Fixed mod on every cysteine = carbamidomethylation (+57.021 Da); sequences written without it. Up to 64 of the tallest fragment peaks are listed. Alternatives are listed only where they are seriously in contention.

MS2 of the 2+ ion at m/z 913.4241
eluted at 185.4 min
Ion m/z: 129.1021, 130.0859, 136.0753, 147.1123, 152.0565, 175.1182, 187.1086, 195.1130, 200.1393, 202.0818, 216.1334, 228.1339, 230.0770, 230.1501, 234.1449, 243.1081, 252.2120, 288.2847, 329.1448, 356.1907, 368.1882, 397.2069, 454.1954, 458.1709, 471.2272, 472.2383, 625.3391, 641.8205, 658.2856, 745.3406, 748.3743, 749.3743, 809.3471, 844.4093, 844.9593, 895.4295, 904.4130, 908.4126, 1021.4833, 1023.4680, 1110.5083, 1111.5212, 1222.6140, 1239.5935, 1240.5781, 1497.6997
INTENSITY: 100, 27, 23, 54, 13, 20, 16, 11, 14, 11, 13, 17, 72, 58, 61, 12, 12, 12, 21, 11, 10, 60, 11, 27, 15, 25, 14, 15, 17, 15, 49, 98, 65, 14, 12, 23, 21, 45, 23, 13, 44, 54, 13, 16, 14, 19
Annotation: 175.12 -> y(1), 809.35 -> y(6), 908.41 -> y(7), 1497.70 -> y(12), 230.08 -> b(2), 329.14 -> b(3), 844.41 -> y(7)-64, 202.08 -> a(2), 904.41 -> parent-18(2+), 356.19 -> internal NQL
Candidate: NDVSFNQLVTEM(+15.99)QER [high]
Chemical formula: C75H120N22O29S
Calculated mass: 1824.8312 Da
Error: +1.3 ppm
Share of listed intensity explained: 23%
Bonds covered: 5 of 14
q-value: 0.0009
Source protein: Calcineurin-like phosphoesterase domain-containing protein (TRIADDRAFT_54665, B3RSN1)
Neutral mass: 1824.834 Da
Order not fixed by the main ion series: N1-D2, S4-L8, T10-E14

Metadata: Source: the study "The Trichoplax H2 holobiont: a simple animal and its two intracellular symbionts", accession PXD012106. This one is from Trichoplax sp. H2. Conditions of this sample: material: whole animals. The peptides result from digestion with trypsin. MS2 spectra: HCD, acquired on Q Exactive.